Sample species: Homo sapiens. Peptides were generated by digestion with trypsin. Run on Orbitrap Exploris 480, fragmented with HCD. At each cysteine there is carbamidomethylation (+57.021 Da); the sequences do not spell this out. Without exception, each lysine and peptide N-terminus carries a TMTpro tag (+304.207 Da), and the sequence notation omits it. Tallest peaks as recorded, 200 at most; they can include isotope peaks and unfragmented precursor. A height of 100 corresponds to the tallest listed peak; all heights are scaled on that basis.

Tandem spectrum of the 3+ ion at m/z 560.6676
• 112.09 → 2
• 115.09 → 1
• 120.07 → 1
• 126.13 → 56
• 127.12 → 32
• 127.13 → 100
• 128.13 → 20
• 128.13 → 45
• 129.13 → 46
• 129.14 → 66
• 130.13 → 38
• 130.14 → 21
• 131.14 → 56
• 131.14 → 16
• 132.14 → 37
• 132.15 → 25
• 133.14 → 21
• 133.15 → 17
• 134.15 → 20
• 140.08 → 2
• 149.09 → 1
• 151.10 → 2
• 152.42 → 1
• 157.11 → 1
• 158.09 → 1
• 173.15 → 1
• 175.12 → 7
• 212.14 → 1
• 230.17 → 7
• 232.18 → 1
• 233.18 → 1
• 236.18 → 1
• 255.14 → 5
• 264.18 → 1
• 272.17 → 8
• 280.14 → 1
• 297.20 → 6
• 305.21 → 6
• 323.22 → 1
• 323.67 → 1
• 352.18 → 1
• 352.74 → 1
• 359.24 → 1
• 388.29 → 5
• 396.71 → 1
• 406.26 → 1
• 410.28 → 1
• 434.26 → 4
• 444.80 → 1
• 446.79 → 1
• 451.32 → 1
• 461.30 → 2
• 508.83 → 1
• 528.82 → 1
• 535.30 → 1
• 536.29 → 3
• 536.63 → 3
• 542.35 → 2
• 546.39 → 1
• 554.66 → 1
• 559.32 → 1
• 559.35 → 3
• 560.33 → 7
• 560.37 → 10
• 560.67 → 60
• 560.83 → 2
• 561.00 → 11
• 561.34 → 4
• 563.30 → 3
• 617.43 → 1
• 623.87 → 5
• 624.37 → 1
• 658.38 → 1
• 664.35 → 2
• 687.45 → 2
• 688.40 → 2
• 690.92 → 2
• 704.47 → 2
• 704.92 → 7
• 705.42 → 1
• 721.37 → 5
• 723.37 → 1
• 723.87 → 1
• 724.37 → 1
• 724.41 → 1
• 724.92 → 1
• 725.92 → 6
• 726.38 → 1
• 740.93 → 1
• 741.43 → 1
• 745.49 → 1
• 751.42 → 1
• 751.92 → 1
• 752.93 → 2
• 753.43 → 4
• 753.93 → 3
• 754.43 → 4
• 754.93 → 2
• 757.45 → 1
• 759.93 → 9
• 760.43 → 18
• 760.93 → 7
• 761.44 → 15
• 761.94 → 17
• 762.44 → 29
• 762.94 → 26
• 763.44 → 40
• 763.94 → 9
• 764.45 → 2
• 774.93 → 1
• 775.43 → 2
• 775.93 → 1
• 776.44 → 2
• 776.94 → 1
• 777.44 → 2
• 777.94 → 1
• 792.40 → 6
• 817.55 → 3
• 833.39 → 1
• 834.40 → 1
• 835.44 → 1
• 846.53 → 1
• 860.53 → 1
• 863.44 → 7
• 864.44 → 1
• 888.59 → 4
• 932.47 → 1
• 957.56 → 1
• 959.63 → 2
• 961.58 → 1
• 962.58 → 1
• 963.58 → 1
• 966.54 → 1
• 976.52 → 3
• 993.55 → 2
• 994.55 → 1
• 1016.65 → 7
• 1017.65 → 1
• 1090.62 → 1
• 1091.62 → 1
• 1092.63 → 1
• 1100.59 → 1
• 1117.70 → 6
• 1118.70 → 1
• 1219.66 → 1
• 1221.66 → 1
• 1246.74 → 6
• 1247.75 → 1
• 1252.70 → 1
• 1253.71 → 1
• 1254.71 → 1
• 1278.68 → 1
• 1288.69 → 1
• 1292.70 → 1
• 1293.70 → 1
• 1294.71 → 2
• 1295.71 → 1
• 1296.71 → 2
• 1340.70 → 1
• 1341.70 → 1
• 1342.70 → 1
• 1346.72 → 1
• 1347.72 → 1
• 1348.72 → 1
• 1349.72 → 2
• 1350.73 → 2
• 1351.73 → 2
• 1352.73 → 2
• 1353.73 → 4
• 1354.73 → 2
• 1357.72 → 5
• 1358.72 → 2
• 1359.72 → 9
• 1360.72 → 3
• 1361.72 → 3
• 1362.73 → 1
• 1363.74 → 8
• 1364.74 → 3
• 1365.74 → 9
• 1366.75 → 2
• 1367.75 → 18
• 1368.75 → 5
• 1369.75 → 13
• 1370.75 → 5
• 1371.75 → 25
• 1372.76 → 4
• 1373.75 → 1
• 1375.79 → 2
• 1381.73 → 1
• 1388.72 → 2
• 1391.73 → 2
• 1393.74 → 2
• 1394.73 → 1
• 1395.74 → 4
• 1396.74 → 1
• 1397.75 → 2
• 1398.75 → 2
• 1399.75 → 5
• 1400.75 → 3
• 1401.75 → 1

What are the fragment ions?
m/z 175.12: y1 +R
m/z 272.17: y2 +P
m/z 704.47: y3 +K
m/z 352.74: y3^2+
m/z 817.55: y4 +L
m/z 888.59: y5 +A
m/z 444.80: y5^2+
m/z 959.63: y6 +A
m/z 1016.65: y7 +G
m/z 508.83: y7^2+
m/z 1117.70: y8 +T
m/z 1246.74: y9 +E
m/z 623.87: y9^2+
m/z 434.26: b1 +E
m/z 563.30: b2 +E
m/z 664.35: b3 +T
m/z 721.37: b4 +G
m/z 792.40: b5 +A
m/z 863.44: b6 +A
m/z 976.52: b7 +L
m/z 704.92: b8^2+ +K
m/z 157.11: y1-18
m/z 158.09: y1-17
m/z 255.14: y2-17
m/z 687.45: y3-17
m/z 406.26: a1
m/z 535.30: a2
m/z 835.44: a6
m/z 554.66: prec-18^3+
m/z 560.67: prec^3+
m/z 617.43: internal ALK
m/z 112.09: immonium R-17
m/z 305.21: cleaved tag
m/z 126.13: reporter
m/z 127.12: reporter
m/z 127.13: reporter
m/z 128.13: reporter
m/z 128.13: reporter
m/z 129.13: reporter
m/z 129.14: reporter
m/z 130.13: reporter
m/z 130.14: reporter
m/z 131.14: reporter
m/z 131.14: reporter
m/z 132.14: reporter
m/z 132.15: reporter
m/z 133.14: reporter
m/z 133.15: reporter
m/z 134.15: reporter
m/z 561.00: prec^3+ 13C
m/z 561.34: prec^3+ 13C2
m/z 624.37: y9^2+ 13C
m/z 705.42: b8^2+ 13C
m/z 864.44: b6 13C
m/z 1017.65: y7 13C
m/z 1118.70: y8 13C
m/z 1247.75: y9 13C

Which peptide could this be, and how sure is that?
EETGAALKPR
Chance of being right: 99%
Not ruled out: n/a